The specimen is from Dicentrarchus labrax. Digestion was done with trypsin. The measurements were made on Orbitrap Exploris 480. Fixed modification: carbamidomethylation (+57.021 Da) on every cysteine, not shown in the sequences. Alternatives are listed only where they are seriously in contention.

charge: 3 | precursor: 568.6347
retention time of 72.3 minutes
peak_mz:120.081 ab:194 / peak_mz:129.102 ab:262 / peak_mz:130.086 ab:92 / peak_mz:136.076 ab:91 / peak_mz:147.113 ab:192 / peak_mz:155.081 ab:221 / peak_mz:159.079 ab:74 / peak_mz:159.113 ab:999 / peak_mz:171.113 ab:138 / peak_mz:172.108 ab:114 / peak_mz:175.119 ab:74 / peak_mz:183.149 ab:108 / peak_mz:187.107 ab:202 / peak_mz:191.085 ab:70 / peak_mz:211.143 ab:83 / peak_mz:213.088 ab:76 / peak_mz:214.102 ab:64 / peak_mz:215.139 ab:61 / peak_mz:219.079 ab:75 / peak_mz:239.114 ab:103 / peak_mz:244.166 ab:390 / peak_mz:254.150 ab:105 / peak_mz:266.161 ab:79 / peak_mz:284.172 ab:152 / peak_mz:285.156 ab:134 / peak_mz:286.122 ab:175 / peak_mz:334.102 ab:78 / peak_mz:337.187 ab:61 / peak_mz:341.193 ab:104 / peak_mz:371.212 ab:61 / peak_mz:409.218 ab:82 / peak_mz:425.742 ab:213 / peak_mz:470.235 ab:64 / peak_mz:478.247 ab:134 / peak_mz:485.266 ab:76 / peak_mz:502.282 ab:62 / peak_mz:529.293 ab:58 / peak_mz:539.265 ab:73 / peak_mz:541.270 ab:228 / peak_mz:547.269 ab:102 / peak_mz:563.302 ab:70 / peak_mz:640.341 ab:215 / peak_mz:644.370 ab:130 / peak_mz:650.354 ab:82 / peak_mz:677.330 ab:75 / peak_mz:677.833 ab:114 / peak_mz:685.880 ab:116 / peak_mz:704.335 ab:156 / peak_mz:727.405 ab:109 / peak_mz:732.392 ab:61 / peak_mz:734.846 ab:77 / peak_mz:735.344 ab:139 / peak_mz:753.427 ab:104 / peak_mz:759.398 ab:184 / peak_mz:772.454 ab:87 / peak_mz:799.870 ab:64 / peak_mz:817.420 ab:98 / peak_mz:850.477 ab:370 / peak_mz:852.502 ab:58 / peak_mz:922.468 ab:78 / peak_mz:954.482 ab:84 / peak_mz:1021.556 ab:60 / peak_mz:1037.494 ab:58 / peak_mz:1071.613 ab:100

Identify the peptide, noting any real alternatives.
SVM(ox)ADIDALKADITPK - very high, 99%

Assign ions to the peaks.
y1-H2O = 129.102, y1-NH3 = 130.086, y1 = 147.113, a2 = 159.113, b2 = 187.107, y2 = 244.166, y12 2+ = 650.354, y13 2+ = 685.880, y14 2+ = 759.398, y7 = 772.454, y10 = 1071.613